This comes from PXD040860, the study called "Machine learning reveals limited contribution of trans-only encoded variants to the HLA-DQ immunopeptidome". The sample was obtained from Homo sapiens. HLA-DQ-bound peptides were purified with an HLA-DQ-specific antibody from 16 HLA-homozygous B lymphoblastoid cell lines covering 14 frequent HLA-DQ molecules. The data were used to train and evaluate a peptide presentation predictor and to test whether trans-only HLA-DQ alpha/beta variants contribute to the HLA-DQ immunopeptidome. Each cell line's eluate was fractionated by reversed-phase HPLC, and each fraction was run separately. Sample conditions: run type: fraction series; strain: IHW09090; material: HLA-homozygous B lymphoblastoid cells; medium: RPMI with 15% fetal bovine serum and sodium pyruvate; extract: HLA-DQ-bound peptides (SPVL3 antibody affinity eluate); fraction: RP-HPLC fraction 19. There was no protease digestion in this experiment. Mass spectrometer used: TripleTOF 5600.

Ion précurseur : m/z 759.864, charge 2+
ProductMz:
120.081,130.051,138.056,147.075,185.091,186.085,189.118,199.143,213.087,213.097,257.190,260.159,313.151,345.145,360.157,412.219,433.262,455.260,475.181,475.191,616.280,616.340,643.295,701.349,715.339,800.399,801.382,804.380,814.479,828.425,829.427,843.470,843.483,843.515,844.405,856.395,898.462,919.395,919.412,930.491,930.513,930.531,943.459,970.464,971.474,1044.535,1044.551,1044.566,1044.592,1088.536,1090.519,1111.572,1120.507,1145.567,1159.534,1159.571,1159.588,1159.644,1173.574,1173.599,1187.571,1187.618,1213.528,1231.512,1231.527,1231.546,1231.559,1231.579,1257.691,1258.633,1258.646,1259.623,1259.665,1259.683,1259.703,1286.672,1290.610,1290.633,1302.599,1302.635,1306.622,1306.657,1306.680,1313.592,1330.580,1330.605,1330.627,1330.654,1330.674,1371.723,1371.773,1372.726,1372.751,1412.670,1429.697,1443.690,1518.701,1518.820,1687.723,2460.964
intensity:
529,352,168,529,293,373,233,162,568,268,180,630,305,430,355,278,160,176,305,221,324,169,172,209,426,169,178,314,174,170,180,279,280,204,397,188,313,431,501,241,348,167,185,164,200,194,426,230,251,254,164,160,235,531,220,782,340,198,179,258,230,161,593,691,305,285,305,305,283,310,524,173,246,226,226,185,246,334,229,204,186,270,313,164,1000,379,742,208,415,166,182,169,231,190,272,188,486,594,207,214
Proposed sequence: DPFDNSSRPSQVVA (confident)
Chemical formula: C64H99N19O24 | Cleavages seen: 9 of 13 | From protein: Elongation factor 2 (EEF2, P13639) | Species: Homo sapiens | Observed mass: 1517.713 Da | Order not fixed by the main ion series: D1-P2, S7-R8, P9-Q11
Identified fragments: 120.081 is Imm-F | 185.091 is a2 | 213.087 is b2 | 313.151 is internal-PSQ | 360.157 is b3 | 412.219 is internal-PSQV | 475.181 is b4 | 616.280 is b11^2+ | 715.339 is b13^2+ | 843.470 is y8 | 919.395 is b8 | 930.491 is y9 | 1044.551 is y10 | 1159.571 is y11 | 1213.528 is b11-H2O | 1231.527 is b11 | 1306.622 is y12 | 1313.592 is b12-NH3 | 1330.605 is b12 | 1412.670 is b13-NH3 | 1429.697 is b13